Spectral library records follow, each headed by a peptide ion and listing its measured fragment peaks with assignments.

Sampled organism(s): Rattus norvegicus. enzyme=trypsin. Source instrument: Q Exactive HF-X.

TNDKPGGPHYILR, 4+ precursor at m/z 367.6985
209.090   9; 212.100   9; 215.140   6; 226.120   14; 235.120   5 <internal PH>
244.130   6 <internal DK>; 271.180   8 <y2-NH3>; 288.200   30 <y2>; 296.120   6; 306.110   5
321.160   4; 323.140   13; 326.200   6; 337.190   5 <y9 3+>; 350.180   5
351.210   13 <y5 2+>; 379.890   4 <y10 3+>; 399.730   11 <y6 2+>; 401.290   26 <y3>; 418.220   8
428.250   14 <y7 2+>; 446.210   7; 450.570   4; 456.750   36 <y8 2+>; 457.260   16
458.310   9; 460.290   21; 492.300   14; 505.280   100 <y9 2+>; 506.290   10
515.320   5; 564.350   48 <y4>; 571.320   7; 609.280   4 <internal PGGPHY>; 621.290   8
701.410   17 <y5>; 798.470   7 <y6>; 855.480   7 <y7>; 912.500   21 <y8>; 1009.560   6 <y9>
Estimated probability: 0.99

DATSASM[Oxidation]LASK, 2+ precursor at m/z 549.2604
209.140   10; 216.130   14 <y2-H2O>; 224.100   20; 234.140   63; 235.070   19
237.130   12; 242.110   62; 252.100   11; 260.120   10 <a3>; 270.110   42 <b3-H2O>
288.120   37 <b3>; 305.180   46 <y3>; 306.110   10 <internal ASM[Oxidation]>; 311.130   13; 329.150   12
339.130   21; 348.160   17 <internal SM[Oxidation]L>; 357.140   27 <b4-H2O>; 375.140   13; 396.700   12 <y8-H2O 2+>
410.170   14; 418.270   34 <y4>; 419.190   16; 425.210   16; 438.220   17
447.220   14 <y9-H2O 2+>; 488.220   10; 501.300   14 <y5-CH4SO>; 531.250   11; 559.250   11
565.300   23 <y5>; 588.330   54 <y6-CH4SO>; 652.330   87 <y6>; 659.370   59 <y7-CH4SO>; 723.370   87 <y7>
746.400   83 <y8-CH4SO>; 792.390   11 <y8-H2O>; 810.400   100 <y8>; 847.450   29 <y9-CH4SO>; 911.450   34 <y9>
Estimated probability: 0.99